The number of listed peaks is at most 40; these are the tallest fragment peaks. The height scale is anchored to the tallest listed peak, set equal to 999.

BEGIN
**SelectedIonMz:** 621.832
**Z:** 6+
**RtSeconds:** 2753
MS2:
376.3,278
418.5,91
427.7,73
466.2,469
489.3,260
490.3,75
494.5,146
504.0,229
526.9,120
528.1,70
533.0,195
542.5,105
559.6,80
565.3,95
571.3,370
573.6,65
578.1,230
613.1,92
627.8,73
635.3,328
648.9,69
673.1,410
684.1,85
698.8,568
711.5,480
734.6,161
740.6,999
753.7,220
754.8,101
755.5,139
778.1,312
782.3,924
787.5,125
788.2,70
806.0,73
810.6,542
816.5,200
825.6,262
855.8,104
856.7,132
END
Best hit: (tmt)-TAVIDHHNYDISDLGQHTLIVADTENLLK(tmt) and a sodium ion in place of a proton (+21.982 Da), position not fixed by the fragments 0.90
From protein: Dolichyl-diphosphooligosaccharide--protein glycosyltransferase 48 kDa subunit (DDOST, P39656); Species: Homo sapiens; Observed mass: 3724.948 Da
Marked peaks:
- 376.3: y1
- 489.3: y2
- 490.3: y2 iso1
- 542.5: y7++
- 559.6: b8++
- 578.1: y8++
- 635.3: y15+++
- 673.1: y16+++
- 684.1: y10++
- 711.5: y17+++ or b5-H2O
- 778.1: y19+++
- 787.5: b19+++

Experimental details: Material from Homo sapiens was analysed. Experimental condition: material: cell line lysate. Proteins were digested with trypsin. Precursors were fragmented using CID; instrument: Orbitrap Fusion. Fragment tolerance: 0.5 m/z.